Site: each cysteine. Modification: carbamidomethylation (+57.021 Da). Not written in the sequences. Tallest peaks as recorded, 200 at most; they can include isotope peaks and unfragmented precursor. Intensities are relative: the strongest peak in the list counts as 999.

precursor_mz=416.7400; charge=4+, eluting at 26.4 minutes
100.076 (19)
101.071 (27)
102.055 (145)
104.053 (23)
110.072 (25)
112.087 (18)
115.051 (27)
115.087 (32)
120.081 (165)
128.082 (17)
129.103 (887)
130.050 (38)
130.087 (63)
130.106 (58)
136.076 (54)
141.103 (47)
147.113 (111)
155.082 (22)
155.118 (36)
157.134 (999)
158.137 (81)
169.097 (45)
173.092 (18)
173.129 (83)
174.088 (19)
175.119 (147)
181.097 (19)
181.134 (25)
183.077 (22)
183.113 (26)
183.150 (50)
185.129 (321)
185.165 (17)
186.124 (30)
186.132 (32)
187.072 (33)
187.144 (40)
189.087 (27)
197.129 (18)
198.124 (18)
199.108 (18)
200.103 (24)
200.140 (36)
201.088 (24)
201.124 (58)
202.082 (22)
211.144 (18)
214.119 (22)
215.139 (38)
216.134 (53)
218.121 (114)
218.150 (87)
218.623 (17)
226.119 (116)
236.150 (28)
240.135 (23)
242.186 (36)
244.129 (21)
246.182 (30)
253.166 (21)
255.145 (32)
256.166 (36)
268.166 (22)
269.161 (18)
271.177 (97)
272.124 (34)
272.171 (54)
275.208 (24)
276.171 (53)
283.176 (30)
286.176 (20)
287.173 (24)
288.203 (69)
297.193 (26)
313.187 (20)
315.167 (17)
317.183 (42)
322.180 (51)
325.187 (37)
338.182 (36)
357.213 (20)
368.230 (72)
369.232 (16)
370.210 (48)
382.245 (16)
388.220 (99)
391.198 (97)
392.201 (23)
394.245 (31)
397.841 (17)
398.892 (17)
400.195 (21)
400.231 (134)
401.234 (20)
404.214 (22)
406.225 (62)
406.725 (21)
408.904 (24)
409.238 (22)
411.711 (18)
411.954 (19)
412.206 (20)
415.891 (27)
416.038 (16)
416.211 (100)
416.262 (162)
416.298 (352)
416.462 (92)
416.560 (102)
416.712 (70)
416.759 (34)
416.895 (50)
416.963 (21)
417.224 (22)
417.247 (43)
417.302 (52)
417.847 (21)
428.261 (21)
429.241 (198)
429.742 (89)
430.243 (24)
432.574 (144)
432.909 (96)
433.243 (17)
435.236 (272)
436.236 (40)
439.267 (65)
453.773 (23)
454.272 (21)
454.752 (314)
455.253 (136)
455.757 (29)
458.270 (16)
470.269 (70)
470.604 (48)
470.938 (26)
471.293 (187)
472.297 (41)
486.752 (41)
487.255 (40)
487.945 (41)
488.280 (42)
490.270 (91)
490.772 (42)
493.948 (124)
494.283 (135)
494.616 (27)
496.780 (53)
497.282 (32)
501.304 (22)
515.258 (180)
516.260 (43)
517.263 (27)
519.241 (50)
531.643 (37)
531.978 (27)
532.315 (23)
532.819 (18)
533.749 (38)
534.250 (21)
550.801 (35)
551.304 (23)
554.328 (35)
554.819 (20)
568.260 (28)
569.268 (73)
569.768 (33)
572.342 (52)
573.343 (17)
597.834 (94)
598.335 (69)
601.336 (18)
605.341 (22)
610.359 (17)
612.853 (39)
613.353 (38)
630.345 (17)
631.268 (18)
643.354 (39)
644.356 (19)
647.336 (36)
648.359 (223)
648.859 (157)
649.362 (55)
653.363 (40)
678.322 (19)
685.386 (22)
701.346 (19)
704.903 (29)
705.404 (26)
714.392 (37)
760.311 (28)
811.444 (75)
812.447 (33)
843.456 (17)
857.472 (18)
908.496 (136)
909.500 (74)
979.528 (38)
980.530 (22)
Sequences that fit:
1. ALAITSKAPPAKDGAPR (90%)
Chemical formula: C73H126N22O22; Theoretical neutral mass: 1662.9417 Da; Precursor error: -6.5 ppm; Cleavages seen: 14 of 16; Protein match: RNA polymerase-associated protein RTF1 homolog (RTF1, Q92541); Protein positions: 679-695; Protein's organism: Homo sapiens; Order not fixed by the main ion series: S6-K7, G14-A15
Annotated peaks: 112.087 imm. R-NH3; 141.103 int. AP-CO; 157.134 a2; 158.137 a2 M+1; 169.097 int. AP; 175.119 y1; 185.129 b2; 186.132 b2 M+1; 187.144 int. IT-CO; 189.087 int. TS; 197.129 int. IT-H2O; 198.124 int. SK-H2O; 200.140 int. KA; 215.139 int. IT; 216.134 int. SK; 226.119 int. GAP; 244.129 int. KD; 255.145 y2-NH3; 256.166 b3; 268.166 int. AIT-H2O; 269.161 int. SKA-H2O; 272.171 y2; 286.176 int. AIT; 287.173 int. SKA; 297.193 int. KAP; 315.167 int. AKD; 317.183 int. TSK; 322.180 y6^2; 388.220 int. TSKA; 394.245 int. KAPP; 398.892 y12^3; 400.231 y4; 401.234 y4 M+1; 406.225 y8^2; 406.725 y8^2 M+1; 432.574 y13^3; 432.909 y13^3 M+1; 433.243 y13^3 M+2; 454.752 y9^2; 455.253 y9^2 M+1; 455.757 y9^2 M+2; 470.269 y14^3; 470.604 y14^3 M+1; 470.938 y14^3 M+2; 490.270 y10^2; 490.772 y10^2 M+1; 493.948 y15^3; 494.283 y15^3 M+1; 494.616 y15^3 M+2; 515.258 y5; 516.260 y5 M+1; 517.263 y5 M+2; 531.643 y16^3; 531.978 y16^3 M+1; 532.315 y16^3 M+2; 597.834 y12^2; 598.335 y12^2 M+1; 643.354 y6; 644.356 y6 M+1; 648.359 y13^2; 648.859 y13^2 M+1; 649.362 y13^2 M+2; 704.903 y14^2; 705.404 y14^2 M+1; 714.392 y7; 811.444 y8; 812.447 y8 M+1; 908.496 y9; 909.500 y9 M+1; 979.528 y10; 980.530 y10 M+1

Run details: The sample derives from Homo sapiens. The sample: strain: K562; material: cytoplasmic fraction; extract: total protein; method: nanoLC-MS/MS Q Exactive Plus, data-dependent. Protein cleavage by trypsin. Fragmentation was done with HCD.